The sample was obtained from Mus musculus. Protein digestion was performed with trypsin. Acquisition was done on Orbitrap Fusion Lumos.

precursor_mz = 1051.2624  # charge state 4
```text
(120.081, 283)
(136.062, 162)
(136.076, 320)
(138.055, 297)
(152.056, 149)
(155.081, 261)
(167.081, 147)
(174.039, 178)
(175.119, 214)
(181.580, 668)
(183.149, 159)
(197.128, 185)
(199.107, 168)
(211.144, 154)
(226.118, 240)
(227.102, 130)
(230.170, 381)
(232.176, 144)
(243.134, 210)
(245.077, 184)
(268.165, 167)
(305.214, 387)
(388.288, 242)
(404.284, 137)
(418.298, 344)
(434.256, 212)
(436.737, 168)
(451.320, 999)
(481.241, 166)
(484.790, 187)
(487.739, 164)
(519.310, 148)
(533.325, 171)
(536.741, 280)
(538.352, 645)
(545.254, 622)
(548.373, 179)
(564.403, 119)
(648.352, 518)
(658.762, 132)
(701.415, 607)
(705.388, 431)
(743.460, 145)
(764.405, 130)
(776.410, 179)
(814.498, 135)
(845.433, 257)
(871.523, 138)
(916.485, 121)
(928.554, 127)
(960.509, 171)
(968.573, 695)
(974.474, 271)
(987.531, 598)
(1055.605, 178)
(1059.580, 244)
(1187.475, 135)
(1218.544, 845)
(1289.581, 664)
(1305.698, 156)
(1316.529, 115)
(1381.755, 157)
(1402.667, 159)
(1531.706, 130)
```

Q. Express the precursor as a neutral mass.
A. Multiplying (m/z − 1.00728) by 4 gives a neutral mass of 4201.020 Da.

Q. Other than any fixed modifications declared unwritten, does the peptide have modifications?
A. Yes. Modification entry: a TMTpro tag on the N-terminus, phosphorylation on S5, oxidation on M18 and a TMTpro tag on K33.

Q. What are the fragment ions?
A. y1 +K[TMTpro] = 451.32 | y2 +S = 538.35 | y3 +Y = 701.42 | y4 +L = 814.50 | y5 +G = 871.52 | y6 +P = 968.57 | y6++ = 484.79 | y7 +S = 1055.61 | y9 +YS = 1305.70 | b1 +[TMTpro]-L = 418.30 | b2 +D = 533.33 | b3 +D = 648.35 | b4 +Q = 776.41 | b7 +S[Phospho]ED = 1187.48 | b8 +E = 1316.53 | b5-H3PO4 = 845.43 | b6-H3PO4 = 974.47 | b8-H3PO4 = 1218.54 | b9-H3PO4 = 1289.58 | b10-H3PO4 = 1402.67 | b11-H3PO4 = 1531.71 | int(GP) = 155.08 | int(PL-CO) = 183.15 | int(PL) = 211.14 | int(LE) = 243.13 | int(ED) = 245.08 | int(GPL) = 268.17 | imm(Y) = 136.08 | whole tag = 305.21

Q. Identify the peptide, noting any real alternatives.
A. {"[TMTpro]-LDDQS[Phospho]EDEALELEGPLIM[Oxidation]PGSGSIYSSPGLYSK[TMTpro]": "98%"}

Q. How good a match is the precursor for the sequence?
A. With a calculated m/z of 1051.2622, the error comes to +0.1 ppm.

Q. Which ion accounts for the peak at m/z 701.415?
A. The peak at m/z 701.415 is assigned to y3, which represents the last 3 residues (YSK), charge 1+.